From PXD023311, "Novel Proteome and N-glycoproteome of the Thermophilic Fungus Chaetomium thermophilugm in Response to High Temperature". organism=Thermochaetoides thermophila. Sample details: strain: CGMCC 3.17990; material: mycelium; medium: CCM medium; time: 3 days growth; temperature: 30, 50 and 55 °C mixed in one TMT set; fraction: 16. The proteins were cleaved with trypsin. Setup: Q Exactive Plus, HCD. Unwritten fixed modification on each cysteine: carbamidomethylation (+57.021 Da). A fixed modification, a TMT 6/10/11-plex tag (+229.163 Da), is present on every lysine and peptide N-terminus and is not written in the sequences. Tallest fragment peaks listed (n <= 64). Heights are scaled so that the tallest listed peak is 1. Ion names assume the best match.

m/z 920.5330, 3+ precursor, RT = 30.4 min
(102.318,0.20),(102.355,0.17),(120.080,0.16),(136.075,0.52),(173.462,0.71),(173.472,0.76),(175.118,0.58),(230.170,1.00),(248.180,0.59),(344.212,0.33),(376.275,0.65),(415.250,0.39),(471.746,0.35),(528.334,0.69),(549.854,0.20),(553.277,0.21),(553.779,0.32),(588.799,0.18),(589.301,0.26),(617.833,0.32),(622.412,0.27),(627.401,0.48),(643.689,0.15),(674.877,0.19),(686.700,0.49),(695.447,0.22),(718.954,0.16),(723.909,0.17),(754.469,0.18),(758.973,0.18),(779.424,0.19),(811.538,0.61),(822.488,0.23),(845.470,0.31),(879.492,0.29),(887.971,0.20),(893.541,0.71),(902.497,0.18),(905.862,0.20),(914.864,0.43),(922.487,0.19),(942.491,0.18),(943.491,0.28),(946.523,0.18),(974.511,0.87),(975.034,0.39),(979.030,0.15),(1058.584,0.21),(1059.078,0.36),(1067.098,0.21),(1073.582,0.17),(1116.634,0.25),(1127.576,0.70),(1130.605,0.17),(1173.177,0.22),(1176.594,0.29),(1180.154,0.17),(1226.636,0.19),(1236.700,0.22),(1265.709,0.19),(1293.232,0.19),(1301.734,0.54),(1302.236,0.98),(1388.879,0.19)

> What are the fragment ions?
175.118 -> y1 | 811.538 -> y7 | 1388.879 -> y10 | 758.973 -> y11++ | 893.541 -> y14++ | 1067.098 -> y16++ | 1116.634 -> y17++ | 1173.177 -> y18++ | 344.212 -> b1 | 415.250 -> b2 | 528.334 -> b3 | 627.401 -> b4 | 845.470 -> b5 | 974.511 -> b6 | 975.034 -> b13++ | 1180.154 -> b17++ | 1236.700 -> b18++ | 1293.232 -> b19++ | 1058.584 -> y16-NH3++ | 946.523 -> a6 | 914.864 -> precursor-NH3+++ | 136.075 -> imm Y | 230.170 -> cleaved tag | 1059.078 -> y16-NH3++ isotope

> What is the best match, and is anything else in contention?
  NALVW[Dioxidation]EPTAQGYKPTLVLLR (high, 90%)

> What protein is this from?
Actin-related protein 2/3 complex subunit (CTHT_0054040, G0SBL8, Chaetomium thermophilum), residues 70 to 89.

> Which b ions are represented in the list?
b1, b2, b3, b4, b5, b6, b13, b17, b18 and b19.

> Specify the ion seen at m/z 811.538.
m/z 811.538 is due to y7, that is, the last 7 residues (PTLVLLR), charge 1+.

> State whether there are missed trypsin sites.
None were missed.